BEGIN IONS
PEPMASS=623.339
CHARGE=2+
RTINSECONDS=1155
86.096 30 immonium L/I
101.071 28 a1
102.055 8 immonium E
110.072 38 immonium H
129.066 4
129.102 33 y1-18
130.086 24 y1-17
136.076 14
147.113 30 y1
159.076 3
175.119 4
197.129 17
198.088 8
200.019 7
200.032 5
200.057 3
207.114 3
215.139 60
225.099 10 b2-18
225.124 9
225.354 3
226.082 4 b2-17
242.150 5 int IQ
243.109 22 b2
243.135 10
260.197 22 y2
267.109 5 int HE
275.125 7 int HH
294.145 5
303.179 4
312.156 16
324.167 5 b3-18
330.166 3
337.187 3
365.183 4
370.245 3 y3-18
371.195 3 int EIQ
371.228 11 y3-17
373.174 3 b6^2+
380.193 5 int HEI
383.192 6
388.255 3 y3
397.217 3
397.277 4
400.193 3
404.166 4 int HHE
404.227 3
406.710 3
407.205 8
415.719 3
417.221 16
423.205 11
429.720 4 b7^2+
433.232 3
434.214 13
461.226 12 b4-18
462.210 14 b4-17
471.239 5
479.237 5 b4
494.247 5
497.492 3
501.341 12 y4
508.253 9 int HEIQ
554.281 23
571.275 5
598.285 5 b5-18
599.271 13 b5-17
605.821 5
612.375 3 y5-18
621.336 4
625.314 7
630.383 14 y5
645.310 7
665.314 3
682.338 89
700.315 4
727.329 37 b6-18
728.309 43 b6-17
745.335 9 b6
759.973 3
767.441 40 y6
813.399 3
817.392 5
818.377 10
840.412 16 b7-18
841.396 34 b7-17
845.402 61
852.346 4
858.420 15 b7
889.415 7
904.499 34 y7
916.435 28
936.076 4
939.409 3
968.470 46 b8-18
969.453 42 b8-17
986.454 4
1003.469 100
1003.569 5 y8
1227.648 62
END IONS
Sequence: QNVHHEIQLK - near certain, 99%
Modified residues: none | Calculated mass: 1244.6626 Da | Bond coverage: 8 of 9 | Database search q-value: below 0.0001
Another precursor seems to contribute: EISAYGAHNQR, 2+, precursor 623.30. Ions: y1 175.119, b2 243.135, y2 303.179, b3 330.166, y3 417.221, y4 554.281, y5 625.314, y6 682.338, y7 845.402, y8 916.435, y9 1003.469

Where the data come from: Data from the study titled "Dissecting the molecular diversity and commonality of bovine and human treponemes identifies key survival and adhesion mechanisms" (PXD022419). The sample: organism: Treponema phagedenis; material: cell pellet. Proteins were cut into peptides with trypsin. Instrument | Q Exactive.